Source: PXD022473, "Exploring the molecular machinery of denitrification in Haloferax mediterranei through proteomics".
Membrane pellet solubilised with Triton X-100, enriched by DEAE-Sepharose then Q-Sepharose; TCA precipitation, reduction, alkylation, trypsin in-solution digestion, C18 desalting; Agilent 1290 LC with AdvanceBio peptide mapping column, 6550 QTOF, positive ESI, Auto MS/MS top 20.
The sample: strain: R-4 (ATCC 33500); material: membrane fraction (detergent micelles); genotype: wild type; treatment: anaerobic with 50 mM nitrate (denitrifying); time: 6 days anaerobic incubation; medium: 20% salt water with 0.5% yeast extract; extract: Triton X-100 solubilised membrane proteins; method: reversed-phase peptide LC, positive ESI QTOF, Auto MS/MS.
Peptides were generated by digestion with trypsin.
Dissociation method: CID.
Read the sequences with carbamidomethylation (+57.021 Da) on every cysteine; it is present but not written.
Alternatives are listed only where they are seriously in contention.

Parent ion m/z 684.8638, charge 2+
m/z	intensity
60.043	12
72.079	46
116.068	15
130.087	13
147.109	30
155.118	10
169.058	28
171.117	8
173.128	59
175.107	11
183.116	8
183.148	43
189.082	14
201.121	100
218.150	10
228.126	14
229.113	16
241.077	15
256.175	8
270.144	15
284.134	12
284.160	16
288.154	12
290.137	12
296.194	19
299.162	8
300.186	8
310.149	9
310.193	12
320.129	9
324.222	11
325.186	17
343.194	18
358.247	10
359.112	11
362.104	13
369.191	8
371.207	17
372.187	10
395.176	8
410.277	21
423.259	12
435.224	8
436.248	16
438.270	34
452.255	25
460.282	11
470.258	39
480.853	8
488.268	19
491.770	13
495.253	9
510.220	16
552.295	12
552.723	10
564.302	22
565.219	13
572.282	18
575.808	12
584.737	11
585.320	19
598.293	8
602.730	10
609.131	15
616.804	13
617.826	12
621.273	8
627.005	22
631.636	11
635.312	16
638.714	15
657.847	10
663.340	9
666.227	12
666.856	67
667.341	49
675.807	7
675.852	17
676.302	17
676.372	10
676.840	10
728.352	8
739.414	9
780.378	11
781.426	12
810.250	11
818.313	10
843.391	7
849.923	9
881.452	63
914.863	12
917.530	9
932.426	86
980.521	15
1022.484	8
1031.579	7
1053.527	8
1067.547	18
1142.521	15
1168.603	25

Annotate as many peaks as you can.
mz,ion
147.109,y(1)+
423.259,y(3)+
552.295,y(4)+
881.452,y(7)+
980.521,y(8)+
1067.547,y(9)+
1168.603,y(10)+
201.121,b(2)+
488.268,b(5)+
130.087,y(1)-NH3+
575.808,y(10)-H2O++
183.116,b(2)-H2O+
284.160,b(3)-H2O+
470.258,b(5)-H2O+
173.128,a(2)+
675.852,precursor-H2O++
270.144,int TSV-H2O
288.154,int TSV
60.043,Imm-S
72.079,Imm-V

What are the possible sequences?
VTTSVTLDELYK, 0.99

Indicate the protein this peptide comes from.
Uncharacterized protein (BM92_12045, M0IRM1), residues 47 to 58 (not unique: other genes encoding it, 1).

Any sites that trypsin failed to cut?
The peptide contains none.

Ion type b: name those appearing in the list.
b2 and b5.